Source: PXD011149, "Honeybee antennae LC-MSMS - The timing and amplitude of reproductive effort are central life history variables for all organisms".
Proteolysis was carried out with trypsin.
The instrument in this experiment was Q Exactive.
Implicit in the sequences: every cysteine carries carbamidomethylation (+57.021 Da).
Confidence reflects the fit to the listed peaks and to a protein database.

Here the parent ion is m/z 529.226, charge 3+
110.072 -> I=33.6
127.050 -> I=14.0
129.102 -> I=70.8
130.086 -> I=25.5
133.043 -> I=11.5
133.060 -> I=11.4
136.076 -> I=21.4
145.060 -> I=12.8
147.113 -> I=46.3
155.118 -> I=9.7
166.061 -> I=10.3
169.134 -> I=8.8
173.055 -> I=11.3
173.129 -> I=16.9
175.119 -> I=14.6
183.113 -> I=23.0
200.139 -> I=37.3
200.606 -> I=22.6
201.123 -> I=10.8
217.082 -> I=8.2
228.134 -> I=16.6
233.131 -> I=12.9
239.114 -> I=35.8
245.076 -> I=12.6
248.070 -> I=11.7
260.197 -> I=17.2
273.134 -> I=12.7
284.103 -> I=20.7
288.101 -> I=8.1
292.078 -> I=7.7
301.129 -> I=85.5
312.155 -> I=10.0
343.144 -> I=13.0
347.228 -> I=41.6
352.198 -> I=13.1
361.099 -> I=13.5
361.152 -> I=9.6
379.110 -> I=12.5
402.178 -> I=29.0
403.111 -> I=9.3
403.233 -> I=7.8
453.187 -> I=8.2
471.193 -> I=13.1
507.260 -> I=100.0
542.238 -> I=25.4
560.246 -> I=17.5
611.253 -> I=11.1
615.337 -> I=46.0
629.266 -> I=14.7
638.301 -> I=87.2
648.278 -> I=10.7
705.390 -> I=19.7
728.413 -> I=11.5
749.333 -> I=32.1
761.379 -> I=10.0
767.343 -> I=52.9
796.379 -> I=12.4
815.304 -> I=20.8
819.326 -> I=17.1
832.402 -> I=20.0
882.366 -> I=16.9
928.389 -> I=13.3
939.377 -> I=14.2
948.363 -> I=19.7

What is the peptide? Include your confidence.
YHTSASGDEMCSLK
P(correct): 99%

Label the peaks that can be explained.
ion	m/z
y1	147.113
y2	260.197
y3	347.228
y4	507.260
y5	638.301
y6	767.343
y7	882.366
b2	301.129
b3	402.178
b5	560.246
b8	819.326
b9	948.363
y1-H2O	129.102
y1-NH3	130.086
y6-H2O	749.333
b4-H2O	471.193
b5-H2O	542.238
b6-H2O	629.266
a2	273.134
int. SG-H2O	127.050
int. SG	145.060
int. GD	173.055
int. SL-CO	173.129
int. SL-H2O	183.113
int. SL	201.123
int. DE-CO	217.082
int. HT	239.114
int. DE	245.076
int. CS	248.070
int. MC	292.078
int. CSL-H2O	343.144
int. MCS-H2O	361.099
int. CSL	361.152
int. MCS	379.110
H immonium	110.072
C(cam) immonium	133.043
Y immonium	136.076

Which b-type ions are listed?
b2, b3, b5, b8 and b9.